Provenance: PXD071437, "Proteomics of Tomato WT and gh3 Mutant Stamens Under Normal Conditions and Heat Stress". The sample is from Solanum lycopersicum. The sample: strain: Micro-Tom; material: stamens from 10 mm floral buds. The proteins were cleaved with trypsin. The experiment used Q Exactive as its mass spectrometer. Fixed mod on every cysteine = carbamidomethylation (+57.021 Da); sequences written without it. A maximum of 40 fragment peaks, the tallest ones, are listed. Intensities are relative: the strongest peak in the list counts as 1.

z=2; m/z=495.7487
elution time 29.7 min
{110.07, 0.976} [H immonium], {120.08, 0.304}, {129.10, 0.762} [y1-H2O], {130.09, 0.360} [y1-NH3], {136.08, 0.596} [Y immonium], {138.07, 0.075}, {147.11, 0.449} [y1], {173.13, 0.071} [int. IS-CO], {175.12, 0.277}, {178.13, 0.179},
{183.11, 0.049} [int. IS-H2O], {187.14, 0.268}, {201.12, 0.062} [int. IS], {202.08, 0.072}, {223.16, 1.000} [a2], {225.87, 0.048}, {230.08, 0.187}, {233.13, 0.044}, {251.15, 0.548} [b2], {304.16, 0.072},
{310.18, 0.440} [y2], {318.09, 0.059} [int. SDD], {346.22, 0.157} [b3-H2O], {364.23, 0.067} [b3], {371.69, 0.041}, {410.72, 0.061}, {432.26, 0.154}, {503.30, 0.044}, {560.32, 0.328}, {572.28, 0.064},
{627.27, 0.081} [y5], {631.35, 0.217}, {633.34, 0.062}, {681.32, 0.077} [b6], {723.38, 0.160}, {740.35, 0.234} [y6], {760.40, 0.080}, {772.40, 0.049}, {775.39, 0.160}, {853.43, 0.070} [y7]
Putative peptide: HIISDDYK
Confidence: 0.99
Also possible: nothing close
Backbone bonds with an ion: 5 of 7
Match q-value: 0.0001
Protein's organism: Solanum lycopersicum
Neutral mass: 989.483 Da